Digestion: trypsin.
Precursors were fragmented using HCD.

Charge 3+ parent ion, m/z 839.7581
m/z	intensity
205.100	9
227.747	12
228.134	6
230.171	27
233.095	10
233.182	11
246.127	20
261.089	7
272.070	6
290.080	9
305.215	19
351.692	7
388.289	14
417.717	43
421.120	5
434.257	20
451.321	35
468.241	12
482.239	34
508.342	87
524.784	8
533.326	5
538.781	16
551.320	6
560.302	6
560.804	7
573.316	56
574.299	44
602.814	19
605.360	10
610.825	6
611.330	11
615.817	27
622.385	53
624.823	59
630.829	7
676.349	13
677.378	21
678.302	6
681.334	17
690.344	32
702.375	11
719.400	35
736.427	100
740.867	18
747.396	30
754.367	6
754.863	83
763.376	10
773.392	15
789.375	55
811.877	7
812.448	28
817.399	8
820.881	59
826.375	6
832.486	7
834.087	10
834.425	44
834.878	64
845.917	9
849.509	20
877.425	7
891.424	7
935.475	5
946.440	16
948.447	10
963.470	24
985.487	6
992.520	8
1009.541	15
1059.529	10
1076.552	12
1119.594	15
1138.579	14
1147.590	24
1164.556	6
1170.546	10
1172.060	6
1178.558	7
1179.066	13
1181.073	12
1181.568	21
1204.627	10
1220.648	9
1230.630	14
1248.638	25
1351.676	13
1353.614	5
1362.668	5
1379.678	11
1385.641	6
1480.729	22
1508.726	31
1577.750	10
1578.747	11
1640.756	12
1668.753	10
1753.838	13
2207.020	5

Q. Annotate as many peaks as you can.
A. y1 451.321 | y2 508.342 | y3 622.385 | y4 736.427 | y5 849.509 | y6 1009.541 | y7 1138.579 | b1 434.257 | b3 719.400 | b4 834.425 | b4 2+ 417.717 | b5 963.470 | b5 2+ 482.239 | b6 1076.552 | b6 2+ 538.781 | b7 1147.590 | b7 2+ 574.299 | b8 1248.638 | b8 2+ 624.823 | b9 1379.678 | b9 2+ 690.344 | b10 1508.726 | b10 2+ 754.863 | b11 1668.753 | b11 2+ 834.878 | b12 2+ 891.424 | b13 2+ 948.447 | y3-NH3 605.360 | y5-NH3 832.486 | y6-NH3 992.520 | b3-NH3 702.375 | b3-NH3 2+ 351.692 | b4-NH3 817.399 | b5-NH3 946.440 | b6-NH3 1059.529 | b8-H2O 1230.630 | b8-H2O 2+ 615.817 | b9-H2O 2+ 681.334 | a5 935.475 | a7 1119.594 | a8 1220.648 | a9 1351.676 | a10 1480.729 | a11 1640.756 | p-NH3 3+ 834.087 | int(TM-CO) 205.100 | int(IN) 228.134 | int(TM) 233.095 | int(ME) 261.089 | int(EC(+57.02)-H2O) 272.070 | int(EC(+57.02)) 290.080 | int(MEC(+57.02)) 421.120 | whole tag 305.215

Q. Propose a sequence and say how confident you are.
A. (+304.21)-EREDEIATMEC(+57.02)INNGK(+304.21)
Posterior probability: 99%
Alternative assignments: n/a

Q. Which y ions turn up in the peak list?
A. y1, y2, y3, y4, y5, y6 and y7.

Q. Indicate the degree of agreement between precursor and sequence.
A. Theory gives m/z 839.7571; the error is then +1.1 ppm.

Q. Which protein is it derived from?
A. 4-trimethylaminobutyraldehyde dehydrogenase (ALDH9A1, P49189), residues 86 to 101.